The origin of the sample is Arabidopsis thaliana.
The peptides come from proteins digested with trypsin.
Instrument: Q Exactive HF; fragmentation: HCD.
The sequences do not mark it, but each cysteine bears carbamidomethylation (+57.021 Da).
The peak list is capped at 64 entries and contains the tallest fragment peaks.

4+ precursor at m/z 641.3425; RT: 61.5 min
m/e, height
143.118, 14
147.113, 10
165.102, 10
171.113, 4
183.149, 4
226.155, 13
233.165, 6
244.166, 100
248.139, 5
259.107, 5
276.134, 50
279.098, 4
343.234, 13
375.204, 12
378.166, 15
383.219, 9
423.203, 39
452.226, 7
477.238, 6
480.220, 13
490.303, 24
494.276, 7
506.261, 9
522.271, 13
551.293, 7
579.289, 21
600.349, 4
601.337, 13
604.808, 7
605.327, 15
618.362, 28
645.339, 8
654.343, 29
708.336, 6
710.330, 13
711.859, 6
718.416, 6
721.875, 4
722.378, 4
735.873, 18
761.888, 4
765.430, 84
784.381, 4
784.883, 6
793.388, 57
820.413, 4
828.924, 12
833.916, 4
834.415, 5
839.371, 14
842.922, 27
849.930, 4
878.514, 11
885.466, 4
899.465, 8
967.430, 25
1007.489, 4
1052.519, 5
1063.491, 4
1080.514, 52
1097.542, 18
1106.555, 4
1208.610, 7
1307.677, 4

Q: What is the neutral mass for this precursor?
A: From (m/z − 1.00728) × 4 we get 2561.341 Da.

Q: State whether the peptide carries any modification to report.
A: Modifications to report: none.

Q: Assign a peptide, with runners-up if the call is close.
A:
* GLDGHVMEQLKVYDVIFQFVPK: 0.99

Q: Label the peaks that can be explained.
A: 244.166 = y2, 765.430 = y6, 793.388 = b14^2, 1080.514 = b10, 276.134 = int. FQ, 423.203 = int. FQF, 654.343 = b12^2, 618.362 = y5, 842.922 = b15^2, 967.430 = b9, 490.303 = y4, 579.289 = b6, 735.873 = b13^2, 378.166 = int. VYD, 143.118 = a2, 839.371 = b8, 601.337 = y5-17, 226.155 = y2-18, 522.271 = int. FQFV, 480.220 = b5, 343.234 = y3, 710.330 = b7, 375.204 = int. QFV, 878.514 = y7, 147.113 = y1, 383.219 = y6^2, 506.261 = int. KVYD, 645.339 = b12-18^2, 899.465 = b16^2, 1208.610 = b11, 604.808 = b11^2, 452.226 = a5, 551.293 = a6, 477.238 = int. VYDV, 784.883 = b14-18^2 isotope, 1052.519 = a10, 834.415 = b15-17^2, 248.139 = int. FQ-28, 171.113 = b2, 279.098 = int. YD, 1307.677 = b12, 1063.491 = b10-17, 784.381 = b14-18^2, 833.916 = b15-18^2

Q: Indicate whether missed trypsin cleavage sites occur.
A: 1 in total, after K11.